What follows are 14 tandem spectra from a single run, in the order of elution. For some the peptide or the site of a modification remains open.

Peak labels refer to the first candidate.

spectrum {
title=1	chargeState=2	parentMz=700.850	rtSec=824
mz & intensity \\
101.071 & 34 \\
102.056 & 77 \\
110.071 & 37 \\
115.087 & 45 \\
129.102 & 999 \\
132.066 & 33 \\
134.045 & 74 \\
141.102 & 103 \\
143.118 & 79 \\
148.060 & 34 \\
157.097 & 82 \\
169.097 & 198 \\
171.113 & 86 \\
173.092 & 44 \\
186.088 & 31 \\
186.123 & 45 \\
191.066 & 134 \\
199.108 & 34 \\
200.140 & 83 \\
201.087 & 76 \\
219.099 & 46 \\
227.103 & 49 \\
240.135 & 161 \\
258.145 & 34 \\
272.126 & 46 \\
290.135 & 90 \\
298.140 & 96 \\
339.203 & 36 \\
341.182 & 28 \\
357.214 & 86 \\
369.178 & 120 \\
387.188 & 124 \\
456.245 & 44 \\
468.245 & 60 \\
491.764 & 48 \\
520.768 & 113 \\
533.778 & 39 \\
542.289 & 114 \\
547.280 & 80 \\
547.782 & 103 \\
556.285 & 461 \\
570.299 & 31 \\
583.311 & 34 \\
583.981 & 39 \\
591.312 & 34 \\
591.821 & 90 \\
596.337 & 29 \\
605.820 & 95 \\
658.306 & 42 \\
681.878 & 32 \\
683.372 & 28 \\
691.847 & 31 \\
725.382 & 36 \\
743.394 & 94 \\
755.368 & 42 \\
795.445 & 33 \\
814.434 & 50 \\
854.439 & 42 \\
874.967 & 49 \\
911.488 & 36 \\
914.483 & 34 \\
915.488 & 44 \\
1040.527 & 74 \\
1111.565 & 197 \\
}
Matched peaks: y1 +D at 134.045, y2 +G at 191.066, y3 +V at 290.135, y7 at 658.306, b2 +KE at 258.145, b3 +V at 357.214, b6 +KEE at 743.394, b8 +PA at 911.488, b8^2 at 456.245, b9 +E at 1040.527, b9^2 at 520.768, b10 +A at 1111.565, b10^2 at 556.285, b11^2 +V at 605.820, y3-H2O at 272.126, b2-H2O at 240.135, b3-H2O at 339.203, b5-H2O at 596.337, b6-H2O at 725.382, b10-H2O^2 at 547.280, parent-H2O^2 at 691.847, int(EPA) at 298.140, int(PAEA) at 369.178, int(KEE) at 387.188, int(PAEAV) at 468.245, Imm-E at 102.056, b10-H2O^2+i at 547.782
Peptide candidates: {"KEVKEEPAEAVGD": "high"}

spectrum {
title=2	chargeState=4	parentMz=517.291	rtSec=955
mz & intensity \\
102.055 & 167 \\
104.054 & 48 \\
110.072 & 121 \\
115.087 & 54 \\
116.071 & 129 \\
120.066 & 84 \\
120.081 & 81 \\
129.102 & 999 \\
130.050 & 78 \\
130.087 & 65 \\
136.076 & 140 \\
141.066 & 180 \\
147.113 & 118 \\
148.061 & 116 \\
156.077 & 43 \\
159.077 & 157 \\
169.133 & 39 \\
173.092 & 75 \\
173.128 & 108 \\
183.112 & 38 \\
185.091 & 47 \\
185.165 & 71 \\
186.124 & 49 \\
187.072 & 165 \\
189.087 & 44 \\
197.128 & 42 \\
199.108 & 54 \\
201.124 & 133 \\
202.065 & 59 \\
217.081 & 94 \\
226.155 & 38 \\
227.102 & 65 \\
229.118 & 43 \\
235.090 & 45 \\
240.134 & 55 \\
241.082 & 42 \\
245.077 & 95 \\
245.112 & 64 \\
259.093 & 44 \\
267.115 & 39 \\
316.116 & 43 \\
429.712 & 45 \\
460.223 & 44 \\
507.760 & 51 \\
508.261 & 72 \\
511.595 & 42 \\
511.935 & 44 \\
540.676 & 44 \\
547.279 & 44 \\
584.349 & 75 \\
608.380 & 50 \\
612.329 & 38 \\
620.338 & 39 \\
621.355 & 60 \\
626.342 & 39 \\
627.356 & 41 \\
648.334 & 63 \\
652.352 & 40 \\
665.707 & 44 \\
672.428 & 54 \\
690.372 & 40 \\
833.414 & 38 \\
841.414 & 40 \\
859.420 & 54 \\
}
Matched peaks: y1 +T at 120.066, y7 at 690.372, y12^2 at 608.380, y13^2 +K at 672.428, y15^3 +YL at 540.676, y16^3 +M at 584.349, y17^3 +E at 627.356, y18^3 +D at 665.707, b2 +AD at 187.072, b3 +E at 316.116, y1-H2O at 102.055, y2-H2O at 173.092, a2 at 159.077, Imm-M at 104.054, Imm-Y at 136.076
Peptide candidates: {"ADEMYLKGKLVKKEGGKAT": "fairly high"}

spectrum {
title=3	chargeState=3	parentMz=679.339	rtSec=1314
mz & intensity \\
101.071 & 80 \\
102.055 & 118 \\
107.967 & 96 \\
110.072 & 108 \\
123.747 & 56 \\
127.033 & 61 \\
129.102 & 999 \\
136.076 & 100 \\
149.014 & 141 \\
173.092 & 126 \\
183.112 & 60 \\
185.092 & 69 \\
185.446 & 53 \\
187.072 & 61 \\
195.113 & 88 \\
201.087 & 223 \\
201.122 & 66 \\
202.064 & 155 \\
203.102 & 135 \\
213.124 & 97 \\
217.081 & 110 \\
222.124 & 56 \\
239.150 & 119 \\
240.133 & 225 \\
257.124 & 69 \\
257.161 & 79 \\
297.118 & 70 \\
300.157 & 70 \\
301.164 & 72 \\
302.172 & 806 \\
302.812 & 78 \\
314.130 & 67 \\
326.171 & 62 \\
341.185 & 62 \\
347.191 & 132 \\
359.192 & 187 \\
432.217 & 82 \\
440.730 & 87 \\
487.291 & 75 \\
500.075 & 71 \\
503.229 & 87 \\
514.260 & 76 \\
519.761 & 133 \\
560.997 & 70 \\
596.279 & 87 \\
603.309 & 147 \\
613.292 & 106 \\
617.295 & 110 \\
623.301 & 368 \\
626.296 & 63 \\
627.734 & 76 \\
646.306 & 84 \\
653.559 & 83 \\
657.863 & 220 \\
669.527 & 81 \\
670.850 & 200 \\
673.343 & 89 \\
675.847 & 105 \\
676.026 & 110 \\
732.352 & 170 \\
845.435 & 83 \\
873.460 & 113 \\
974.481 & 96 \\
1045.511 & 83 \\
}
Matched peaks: y3 +KEA at 347.191, y6 +GAQ at 603.309, y7 +E at 732.352, y8 +L at 845.435, y9 +E at 974.481, y10 +A at 1045.511, b2 +KQ at 257.161, b7^2 at 432.217, b10^2 +QAE at 596.279, y2-H2O at 201.087, y10-H2O^2 at 514.260, b2-H2O at 239.150, b2-NH3 at 240.133, int(GQA) at 257.124, int(LEG) at 300.157, Imm-Q at 101.071, Imm-E at 102.055, Imm-Y at 136.076
Peptide candidates: {"KQKYEEGQAELEGAQKEA": "fairly high"}

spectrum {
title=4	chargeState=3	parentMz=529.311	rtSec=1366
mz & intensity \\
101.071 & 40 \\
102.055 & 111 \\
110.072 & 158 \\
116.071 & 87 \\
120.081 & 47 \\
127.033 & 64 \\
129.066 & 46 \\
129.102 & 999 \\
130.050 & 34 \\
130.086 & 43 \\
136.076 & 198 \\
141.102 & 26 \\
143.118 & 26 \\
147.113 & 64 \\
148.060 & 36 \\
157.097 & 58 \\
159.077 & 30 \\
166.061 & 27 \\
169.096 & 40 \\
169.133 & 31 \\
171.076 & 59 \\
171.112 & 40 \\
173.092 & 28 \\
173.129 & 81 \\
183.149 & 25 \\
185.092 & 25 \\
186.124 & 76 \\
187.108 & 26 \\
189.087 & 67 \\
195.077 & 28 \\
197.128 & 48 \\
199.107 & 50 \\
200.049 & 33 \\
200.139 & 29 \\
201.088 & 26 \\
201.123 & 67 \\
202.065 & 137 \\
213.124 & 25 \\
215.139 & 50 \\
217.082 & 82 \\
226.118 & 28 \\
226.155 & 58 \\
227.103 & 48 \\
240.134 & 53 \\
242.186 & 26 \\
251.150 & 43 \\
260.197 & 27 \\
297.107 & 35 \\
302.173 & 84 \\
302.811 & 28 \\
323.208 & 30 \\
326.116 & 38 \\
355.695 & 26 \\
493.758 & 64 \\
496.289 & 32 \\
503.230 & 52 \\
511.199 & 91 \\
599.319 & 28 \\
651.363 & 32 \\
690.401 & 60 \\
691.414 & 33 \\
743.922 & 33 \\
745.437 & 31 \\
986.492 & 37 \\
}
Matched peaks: y1 +K at 147.113, y2 +I at 260.197, y6 at 745.437, y11^2 at 651.363, y13^2 +GK at 743.922, y13^3 at 496.289, b2 +VG at 157.097, y1-NH3 at 130.086, y2-H2O at 242.186, b7-H2O^2 at 355.695, a2 at 129.102, Imm-E at 102.055
Peptide candidates: {"VGKADKEIEDLKIK": "fairly high"}

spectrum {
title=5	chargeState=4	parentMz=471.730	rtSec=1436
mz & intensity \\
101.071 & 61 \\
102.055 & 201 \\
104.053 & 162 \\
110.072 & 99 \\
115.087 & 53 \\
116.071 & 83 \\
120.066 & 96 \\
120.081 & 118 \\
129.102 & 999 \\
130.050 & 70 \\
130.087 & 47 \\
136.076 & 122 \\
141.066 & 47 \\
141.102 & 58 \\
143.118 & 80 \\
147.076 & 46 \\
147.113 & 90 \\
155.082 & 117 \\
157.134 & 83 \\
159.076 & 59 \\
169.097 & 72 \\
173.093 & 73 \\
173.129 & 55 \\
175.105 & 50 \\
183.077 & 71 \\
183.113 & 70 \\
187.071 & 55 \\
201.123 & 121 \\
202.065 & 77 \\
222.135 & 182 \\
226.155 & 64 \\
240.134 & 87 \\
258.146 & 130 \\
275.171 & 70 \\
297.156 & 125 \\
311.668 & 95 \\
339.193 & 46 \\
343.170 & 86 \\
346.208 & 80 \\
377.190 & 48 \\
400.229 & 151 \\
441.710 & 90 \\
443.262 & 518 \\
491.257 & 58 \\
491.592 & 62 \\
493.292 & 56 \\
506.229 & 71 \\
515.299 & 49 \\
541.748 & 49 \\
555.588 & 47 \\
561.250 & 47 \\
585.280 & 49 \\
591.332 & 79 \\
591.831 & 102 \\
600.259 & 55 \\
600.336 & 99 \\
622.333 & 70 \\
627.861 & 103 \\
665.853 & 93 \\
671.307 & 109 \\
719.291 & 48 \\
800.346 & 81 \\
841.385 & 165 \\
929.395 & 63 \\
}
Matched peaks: b4 at 493.292, b5 +E at 622.333, b5^2 at 311.668, b6^2 +M at 377.190, b7^2 +E at 441.710, b8^2 +E at 506.229, b9^2 +A at 541.748, b14^2 at 841.385, b14^3 at 561.250, Imm-Q at 101.071, Imm-E at 102.055, Imm-M at 104.053, Imm-H at 110.072
Peptide candidates: {"KVQHEMEEAQERADIA": "fairly high"}

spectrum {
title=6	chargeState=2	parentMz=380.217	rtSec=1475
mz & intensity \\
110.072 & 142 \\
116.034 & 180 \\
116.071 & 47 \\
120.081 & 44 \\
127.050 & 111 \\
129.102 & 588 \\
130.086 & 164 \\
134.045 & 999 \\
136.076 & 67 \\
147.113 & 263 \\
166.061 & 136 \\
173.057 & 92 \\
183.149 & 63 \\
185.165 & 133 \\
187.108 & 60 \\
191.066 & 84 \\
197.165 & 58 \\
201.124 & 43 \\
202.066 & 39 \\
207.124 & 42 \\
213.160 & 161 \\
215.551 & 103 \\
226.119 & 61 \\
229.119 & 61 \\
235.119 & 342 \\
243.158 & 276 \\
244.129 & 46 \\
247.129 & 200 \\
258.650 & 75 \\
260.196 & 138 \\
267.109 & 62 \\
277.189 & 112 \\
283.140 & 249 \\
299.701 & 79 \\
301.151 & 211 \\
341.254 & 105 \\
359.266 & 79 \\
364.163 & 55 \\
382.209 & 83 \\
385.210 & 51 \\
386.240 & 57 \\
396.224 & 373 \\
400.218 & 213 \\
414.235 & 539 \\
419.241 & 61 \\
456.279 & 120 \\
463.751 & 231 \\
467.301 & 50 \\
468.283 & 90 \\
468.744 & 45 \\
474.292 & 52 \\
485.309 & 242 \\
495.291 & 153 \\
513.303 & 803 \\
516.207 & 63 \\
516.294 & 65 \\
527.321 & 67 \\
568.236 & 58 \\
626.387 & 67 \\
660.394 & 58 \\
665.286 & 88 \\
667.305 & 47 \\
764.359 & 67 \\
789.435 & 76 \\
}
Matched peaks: y2 +DI at 247.129, b2 +SV at 187.108, b3 +G at 244.129, b4 +G at 301.151, b5 +V at 400.218, b6 +L at 513.303, y2-H2O at 229.119, b3-H2O at 226.119, b4-H2O at 283.140, b5-H2O at 382.209, b6-H2O at 495.291, a6 at 485.309, int(GVLD) at 385.210
Peptide candidates: {"SVGGVLDI": "low", "GKDVILD": "low", "GDKLVID": "very low"}
The evidence is split between these peptides.

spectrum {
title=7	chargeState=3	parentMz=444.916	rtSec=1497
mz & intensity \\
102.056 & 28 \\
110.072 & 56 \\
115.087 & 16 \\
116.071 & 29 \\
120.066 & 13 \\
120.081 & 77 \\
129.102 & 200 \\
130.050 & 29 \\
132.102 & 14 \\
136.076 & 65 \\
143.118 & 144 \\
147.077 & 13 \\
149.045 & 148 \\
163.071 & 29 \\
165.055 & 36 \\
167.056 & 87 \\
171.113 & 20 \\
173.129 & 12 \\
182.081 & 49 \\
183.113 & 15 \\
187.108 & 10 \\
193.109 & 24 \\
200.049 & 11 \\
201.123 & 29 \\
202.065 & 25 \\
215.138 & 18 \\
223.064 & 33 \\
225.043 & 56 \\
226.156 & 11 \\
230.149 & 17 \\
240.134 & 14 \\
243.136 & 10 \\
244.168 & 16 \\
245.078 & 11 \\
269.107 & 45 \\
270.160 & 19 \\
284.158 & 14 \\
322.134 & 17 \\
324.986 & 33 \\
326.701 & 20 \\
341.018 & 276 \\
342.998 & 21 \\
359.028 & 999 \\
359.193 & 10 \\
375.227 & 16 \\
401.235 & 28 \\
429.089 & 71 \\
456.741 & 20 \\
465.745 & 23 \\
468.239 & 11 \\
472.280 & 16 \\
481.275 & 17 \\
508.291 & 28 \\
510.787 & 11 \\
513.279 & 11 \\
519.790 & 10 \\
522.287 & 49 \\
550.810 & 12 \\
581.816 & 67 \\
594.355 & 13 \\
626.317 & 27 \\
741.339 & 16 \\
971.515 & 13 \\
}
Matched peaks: y1 +Y at 182.081, b2 +HM at 269.107, b4 +AK at 468.239, b5^2 +V at 284.158, b9^2 at 519.790, b3-H2O at 322.134, b9-H2O^2 at 510.787, Imm-E at 102.056, Imm-H at 110.072, Imm-Y at 136.076
Peptide candidates: {"HMAKVLTKEIY": "fairly high"}

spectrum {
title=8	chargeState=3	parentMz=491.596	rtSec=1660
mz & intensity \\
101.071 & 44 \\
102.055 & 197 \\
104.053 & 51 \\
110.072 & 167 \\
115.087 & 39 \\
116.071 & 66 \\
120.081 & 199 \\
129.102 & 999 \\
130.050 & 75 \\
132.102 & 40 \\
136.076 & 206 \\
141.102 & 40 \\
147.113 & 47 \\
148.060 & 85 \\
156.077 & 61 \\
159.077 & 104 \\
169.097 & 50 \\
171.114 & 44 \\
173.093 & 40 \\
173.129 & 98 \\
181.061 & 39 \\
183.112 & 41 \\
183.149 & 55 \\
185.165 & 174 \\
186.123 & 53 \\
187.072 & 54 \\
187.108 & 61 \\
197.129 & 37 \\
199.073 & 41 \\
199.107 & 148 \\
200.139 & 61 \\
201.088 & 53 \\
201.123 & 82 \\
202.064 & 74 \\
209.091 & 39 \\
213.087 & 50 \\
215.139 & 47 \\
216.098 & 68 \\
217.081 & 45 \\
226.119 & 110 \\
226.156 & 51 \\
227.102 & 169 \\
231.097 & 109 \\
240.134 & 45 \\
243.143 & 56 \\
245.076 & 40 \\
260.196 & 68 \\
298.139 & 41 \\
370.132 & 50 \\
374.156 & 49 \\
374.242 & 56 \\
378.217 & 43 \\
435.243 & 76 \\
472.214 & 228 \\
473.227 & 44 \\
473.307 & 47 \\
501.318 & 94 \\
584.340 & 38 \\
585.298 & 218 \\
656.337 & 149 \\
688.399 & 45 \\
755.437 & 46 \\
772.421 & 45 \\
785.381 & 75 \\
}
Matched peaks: y1 +L at 132.102, y2 +K at 260.196, y3 +N at 374.242, y4 +V at 473.307, y6 +SQ at 688.399, b4 at 472.214, b5 +I at 585.298, b6 +A at 656.337, b7 +E at 785.381, y5-NH3 at 584.340, a1 at 102.055, Imm-Q at 101.071
Peptide candidates: {"ERADIAESQVNKL": "high"}

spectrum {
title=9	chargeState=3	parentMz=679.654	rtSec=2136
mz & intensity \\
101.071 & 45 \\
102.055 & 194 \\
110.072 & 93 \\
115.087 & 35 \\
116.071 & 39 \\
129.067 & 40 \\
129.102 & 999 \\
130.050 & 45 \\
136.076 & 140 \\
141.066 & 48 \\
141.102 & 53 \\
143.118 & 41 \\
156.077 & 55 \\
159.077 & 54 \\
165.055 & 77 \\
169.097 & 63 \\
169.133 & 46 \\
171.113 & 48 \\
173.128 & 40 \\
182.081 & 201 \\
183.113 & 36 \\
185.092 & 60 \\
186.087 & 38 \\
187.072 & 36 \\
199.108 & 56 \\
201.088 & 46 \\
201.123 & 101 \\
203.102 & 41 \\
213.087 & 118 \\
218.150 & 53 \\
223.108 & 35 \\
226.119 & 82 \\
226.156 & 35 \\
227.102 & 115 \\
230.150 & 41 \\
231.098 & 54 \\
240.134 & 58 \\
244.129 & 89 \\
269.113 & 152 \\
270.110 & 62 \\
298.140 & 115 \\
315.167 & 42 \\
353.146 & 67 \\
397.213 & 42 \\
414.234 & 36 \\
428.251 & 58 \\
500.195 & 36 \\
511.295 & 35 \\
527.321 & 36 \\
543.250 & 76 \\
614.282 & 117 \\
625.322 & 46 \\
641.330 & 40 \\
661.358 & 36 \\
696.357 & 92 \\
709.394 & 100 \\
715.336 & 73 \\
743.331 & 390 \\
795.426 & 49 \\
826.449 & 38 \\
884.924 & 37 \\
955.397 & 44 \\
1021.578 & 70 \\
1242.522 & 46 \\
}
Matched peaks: y1 +Y at 182.081, y2 +S at 269.113, y5 +DKI at 625.322, y6 +A at 696.357, y7 +V at 795.426, b4 at 543.250, b5 +A at 614.282, b6 +E at 743.331, b11 at 1242.522, b16^2 at 884.924, a6 at 715.336, int(PDG) at 270.110, int(AEP) at 298.140, int(ADK) at 315.167, int(VADK) at 414.234, int(ADKI) at 428.251, Imm-Q at 101.071, Imm-E at 102.055, Imm-Y at 136.076
Peptide candidates: {"REEQAEPDGTEVADKISY": "high"}

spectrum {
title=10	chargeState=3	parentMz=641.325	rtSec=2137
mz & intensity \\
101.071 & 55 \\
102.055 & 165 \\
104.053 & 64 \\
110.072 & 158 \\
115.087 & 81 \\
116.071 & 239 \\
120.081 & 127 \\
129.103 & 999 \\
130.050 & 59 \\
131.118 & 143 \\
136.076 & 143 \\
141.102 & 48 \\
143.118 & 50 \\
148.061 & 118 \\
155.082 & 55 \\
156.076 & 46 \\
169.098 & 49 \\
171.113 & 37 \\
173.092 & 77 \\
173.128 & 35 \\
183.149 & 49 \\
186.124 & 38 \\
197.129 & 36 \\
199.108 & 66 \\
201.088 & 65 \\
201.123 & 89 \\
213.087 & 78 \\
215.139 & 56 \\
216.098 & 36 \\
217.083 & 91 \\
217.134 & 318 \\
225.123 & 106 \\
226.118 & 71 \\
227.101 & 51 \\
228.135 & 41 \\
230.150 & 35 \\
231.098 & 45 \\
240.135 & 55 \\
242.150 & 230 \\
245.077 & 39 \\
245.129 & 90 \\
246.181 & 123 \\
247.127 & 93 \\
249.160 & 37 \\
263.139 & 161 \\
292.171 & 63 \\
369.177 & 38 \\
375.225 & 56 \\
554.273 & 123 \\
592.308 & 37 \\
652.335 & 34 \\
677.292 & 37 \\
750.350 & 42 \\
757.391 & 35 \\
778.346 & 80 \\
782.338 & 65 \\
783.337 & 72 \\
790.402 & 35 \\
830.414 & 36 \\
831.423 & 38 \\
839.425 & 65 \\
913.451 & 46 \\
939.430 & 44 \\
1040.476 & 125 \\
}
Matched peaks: y1 +E at 148.061, y2 +V at 247.127, y3 +K at 375.225, y5 +NY at 652.335, y14^2 at 839.425, b2 +PF at 245.129, y1-H2O at 130.050, y14-H2O^2 at 830.414, a2 at 217.134, Imm-E at 102.055, Imm-H at 110.072, Imm-F at 120.081, Imm-Y at 136.076
Peptide candidates: {"PFGNTHNNFKLNYKVE": "fairly high"}

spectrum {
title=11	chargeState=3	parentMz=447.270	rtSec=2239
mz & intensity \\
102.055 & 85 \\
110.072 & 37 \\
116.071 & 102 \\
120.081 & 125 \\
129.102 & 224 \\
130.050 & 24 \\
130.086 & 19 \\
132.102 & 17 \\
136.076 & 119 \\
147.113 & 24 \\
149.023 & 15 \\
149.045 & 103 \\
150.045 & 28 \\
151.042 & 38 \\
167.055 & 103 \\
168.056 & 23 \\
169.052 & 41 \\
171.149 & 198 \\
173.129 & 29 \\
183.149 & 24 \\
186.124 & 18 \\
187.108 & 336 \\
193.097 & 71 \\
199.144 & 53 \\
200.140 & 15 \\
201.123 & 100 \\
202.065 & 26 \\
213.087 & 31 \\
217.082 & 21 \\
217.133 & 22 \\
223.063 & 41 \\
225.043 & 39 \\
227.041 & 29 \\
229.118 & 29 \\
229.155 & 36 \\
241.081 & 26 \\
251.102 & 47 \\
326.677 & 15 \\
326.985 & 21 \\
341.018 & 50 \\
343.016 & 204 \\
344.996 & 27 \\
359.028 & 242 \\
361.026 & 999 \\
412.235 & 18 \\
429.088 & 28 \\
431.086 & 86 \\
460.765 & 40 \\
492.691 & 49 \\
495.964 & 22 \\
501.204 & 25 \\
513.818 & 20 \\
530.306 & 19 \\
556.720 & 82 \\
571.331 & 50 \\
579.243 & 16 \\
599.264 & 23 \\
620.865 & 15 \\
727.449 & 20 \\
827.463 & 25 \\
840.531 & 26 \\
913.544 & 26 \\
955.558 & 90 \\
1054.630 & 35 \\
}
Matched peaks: y2 +PA at 187.108, y8 at 913.544, y9^2 +L at 513.818, y10^2 +D at 571.331, y11^2 +V at 620.865, b2 +VV at 199.144, a2 at 171.149, Imm-E at 102.055
Peptide candidates: {"VVDLTVRLEKPA": "fairly high"}

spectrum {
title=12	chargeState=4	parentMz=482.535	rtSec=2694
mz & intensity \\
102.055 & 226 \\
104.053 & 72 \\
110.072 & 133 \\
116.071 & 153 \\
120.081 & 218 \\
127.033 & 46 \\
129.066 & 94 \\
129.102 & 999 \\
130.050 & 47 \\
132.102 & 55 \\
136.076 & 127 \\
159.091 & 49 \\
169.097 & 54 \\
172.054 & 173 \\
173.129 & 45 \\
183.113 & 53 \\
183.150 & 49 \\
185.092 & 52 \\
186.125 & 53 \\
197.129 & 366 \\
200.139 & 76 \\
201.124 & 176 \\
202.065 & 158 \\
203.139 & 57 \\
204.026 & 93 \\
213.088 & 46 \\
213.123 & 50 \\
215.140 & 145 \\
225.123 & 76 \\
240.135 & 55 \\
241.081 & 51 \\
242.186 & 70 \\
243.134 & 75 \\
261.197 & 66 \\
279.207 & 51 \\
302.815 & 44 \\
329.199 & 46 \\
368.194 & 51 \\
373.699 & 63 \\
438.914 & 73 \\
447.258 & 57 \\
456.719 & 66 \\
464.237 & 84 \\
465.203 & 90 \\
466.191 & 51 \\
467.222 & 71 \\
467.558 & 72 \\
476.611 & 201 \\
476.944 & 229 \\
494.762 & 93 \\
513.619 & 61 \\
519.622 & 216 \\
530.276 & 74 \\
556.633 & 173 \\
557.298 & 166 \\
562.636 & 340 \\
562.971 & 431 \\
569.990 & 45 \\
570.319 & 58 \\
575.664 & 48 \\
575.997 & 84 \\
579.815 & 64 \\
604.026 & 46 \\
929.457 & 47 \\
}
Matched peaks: y2 +LA at 203.139, b2 +KA at 200.139, b8 at 929.457, b15^3 at 575.664, b2-NH3 at 183.113, b8-NH3^2 at 456.719, Imm-E at 102.055, b15^3+i at 575.997
Peptide candidates: {"KADKEIEDLKIKVVDLA": "low"}

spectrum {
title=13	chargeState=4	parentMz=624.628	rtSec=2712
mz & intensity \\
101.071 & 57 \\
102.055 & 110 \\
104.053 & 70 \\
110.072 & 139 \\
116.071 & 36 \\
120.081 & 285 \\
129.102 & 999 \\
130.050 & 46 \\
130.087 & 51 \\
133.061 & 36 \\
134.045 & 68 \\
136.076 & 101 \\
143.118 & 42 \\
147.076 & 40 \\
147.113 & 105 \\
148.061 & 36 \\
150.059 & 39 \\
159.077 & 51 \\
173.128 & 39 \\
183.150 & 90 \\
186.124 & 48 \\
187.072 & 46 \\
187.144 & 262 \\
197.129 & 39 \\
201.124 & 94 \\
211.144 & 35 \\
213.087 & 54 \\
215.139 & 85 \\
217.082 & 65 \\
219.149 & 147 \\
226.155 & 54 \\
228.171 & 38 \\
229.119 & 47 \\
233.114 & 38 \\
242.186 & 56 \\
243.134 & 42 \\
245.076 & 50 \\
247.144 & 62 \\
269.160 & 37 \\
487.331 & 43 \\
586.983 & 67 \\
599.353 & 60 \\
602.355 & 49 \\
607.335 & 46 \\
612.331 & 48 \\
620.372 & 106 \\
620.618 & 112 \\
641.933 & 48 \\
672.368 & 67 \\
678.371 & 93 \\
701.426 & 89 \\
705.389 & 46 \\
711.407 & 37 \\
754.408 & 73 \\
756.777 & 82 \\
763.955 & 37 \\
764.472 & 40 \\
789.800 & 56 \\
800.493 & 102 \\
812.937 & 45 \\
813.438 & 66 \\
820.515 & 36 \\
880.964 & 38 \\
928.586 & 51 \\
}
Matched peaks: y1 +K at 147.113, y5 at 487.331, y6 +D at 602.355, y7 +V at 701.426, y8 +V at 800.493, y9 +K at 928.586, y12^2 +LKI at 641.933, y14^2 +ED at 763.955, y15^2 +I at 820.515, y21^3 at 756.777, y22^3 +V at 789.800, b2 +KV at 228.171, b6 at 599.353, b11^2 at 607.335, y1-H2O at 129.102, y1-NH3 at 130.087, b2-NH3 at 211.144, parent-NH3^4 at 620.372, Imm-E at 102.055, parent-NH3^4+i at 620.618
Peptide candidates: {"KVGKADKEIEDLKIKVVDLAGVK": "high"}

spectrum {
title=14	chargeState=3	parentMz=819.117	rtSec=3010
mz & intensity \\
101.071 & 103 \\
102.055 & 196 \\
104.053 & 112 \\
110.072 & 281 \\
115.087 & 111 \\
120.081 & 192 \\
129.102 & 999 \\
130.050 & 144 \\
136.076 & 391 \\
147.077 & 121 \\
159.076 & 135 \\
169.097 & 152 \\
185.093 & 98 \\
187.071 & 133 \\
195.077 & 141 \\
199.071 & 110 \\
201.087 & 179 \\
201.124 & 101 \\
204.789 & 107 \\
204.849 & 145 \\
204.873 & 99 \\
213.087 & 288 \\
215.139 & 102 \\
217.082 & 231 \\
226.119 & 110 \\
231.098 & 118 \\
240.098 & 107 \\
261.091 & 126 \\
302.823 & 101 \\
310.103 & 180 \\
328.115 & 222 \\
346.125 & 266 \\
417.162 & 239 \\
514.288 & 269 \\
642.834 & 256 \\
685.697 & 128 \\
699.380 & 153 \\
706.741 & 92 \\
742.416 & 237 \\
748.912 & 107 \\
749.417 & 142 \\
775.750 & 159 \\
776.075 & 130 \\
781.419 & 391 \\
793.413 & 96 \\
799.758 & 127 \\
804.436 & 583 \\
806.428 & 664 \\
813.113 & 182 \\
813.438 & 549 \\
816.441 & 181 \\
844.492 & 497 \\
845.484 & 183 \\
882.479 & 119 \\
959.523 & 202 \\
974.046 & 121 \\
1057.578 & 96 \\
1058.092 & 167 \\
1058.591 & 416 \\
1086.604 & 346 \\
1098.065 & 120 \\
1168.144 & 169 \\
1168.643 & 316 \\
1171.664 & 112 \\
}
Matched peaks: y8 at 844.492, y9 +D at 959.523, y10 +V at 1058.591, y11 +L at 1171.664, y20^3 at 742.416, b2 +TE at 231.098, b9^2 at 514.288, b11^2 +QE at 642.834, b12^2 +L at 699.380, b13^2 +V at 748.912, b14^2 +D at 806.428, y21-H2O^2 at 1168.643, b2-H2O at 213.087, parent-H2O^3 at 813.113, parent-NH3^3 at 813.438, Imm-Q at 101.071, Imm-E at 102.055, b13^2+i at 749.417
Peptide candidates: {"TERGRKVAEQELVDASERVGLL": "fairly high"}

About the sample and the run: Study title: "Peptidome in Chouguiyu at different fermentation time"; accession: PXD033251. In terms of species, the sample is from Siniperca chuatsi. Sample details: material: fermented fish (Chouguiyu); treatment: spontaneous fermentation; time: 8 days fermentation; extract: peptide extract (0.01 M HCl, ethanol deproteinised). Protease treatment was omitted before the peptides were measured. Mass spectrometer: Q Exactive HF. Fragmentation method: HCD.